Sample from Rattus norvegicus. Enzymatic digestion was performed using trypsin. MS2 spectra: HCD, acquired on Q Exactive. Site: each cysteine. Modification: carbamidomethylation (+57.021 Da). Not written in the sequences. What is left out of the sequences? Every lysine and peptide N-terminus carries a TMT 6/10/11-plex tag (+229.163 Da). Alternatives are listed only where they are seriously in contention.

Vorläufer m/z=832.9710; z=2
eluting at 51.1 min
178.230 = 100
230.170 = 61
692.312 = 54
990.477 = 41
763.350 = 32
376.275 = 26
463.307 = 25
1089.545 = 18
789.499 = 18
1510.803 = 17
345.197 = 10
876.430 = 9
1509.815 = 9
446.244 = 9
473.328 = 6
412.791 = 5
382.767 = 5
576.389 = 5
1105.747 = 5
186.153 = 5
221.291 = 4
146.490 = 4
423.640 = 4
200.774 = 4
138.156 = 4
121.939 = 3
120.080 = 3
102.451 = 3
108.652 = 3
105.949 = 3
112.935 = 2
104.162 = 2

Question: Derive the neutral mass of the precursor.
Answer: 1663.927 Da; that is (m/z − 1.00728) times 2.

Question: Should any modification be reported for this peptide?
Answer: No, nothing to report.

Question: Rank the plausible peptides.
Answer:
1. DTMDAINVLSK | 99%

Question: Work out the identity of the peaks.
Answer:
m/z 230.170: tag ion
m/z 345.197: b1
m/z 376.275: y1
m/z 446.244: b2
m/z 463.307: y2
m/z 576.389: y3
m/z 692.312: b4
m/z 763.350: b5
m/z 789.499: y5
m/z 876.430: b6
m/z 990.477: b7
m/z 1089.545: b8

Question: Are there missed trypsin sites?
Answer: None.

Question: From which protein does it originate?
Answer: Pseudouridylate synthase 7 homolog (Pus7, A0A8I5ZQ13), residues 273 to 283.

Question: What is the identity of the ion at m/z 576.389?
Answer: m/z 576.389 is identified as y3, representing the last 3 residues (LSK), charge 1+.